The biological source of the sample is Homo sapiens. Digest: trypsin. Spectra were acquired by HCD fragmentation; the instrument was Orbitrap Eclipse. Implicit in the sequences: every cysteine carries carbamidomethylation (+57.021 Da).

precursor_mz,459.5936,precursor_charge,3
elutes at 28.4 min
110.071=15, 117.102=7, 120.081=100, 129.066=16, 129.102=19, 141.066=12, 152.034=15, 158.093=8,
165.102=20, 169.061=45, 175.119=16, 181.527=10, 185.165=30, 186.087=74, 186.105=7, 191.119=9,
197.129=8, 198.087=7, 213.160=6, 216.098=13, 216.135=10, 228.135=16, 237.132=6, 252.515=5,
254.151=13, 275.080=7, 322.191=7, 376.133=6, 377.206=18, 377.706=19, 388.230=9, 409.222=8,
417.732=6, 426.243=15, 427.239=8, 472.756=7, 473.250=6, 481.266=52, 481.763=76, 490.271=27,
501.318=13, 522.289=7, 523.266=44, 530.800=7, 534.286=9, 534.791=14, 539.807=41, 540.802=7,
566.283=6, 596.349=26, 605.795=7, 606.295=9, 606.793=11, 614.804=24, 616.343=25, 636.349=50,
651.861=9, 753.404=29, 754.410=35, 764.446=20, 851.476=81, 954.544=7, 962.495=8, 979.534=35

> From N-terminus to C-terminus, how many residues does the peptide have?
The peptide is 12 residues long.

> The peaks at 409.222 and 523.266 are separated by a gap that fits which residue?
Measured gap 114.044 versus residue mass 114.043: a match to asparagine (N).

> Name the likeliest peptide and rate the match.
GQIVQSKINSFR (prob. 99%)

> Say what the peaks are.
{"175.119": "y1", "322.191": "y2", "409.222": "y3", "523.266": "y4", "636.349": "y5", "764.446": "y6", "851.476": "y7", "426.243": "y7²⁺", "979.534": "y8", "490.271": "y8²⁺", "539.807": "y9²⁺", "596.349": "y10²⁺", "186.087": "b2", "417.732": "y7-NH3²⁺", "481.266": "y8-H2O²⁺", "481.763": "y8-NH3²⁺", "530.800": "y9-H2O²⁺", "651.861": "y11-NH3²⁺", "169.061": "b2-NH3", "158.093": "a2", "185.165": "internal IV-CO", "198.087": "internal QS-H2O", "213.160": "internal IV", "216.098": "internal QS", "216.135": "internal SK", "228.135": "internal VQ", "120.081": "immonium F"}
Likely interfering peptide: FCNTVHDIVNR (3+, m/z 458.89): y3 388.230, y4 501.318, y5 616.343, y6 753.404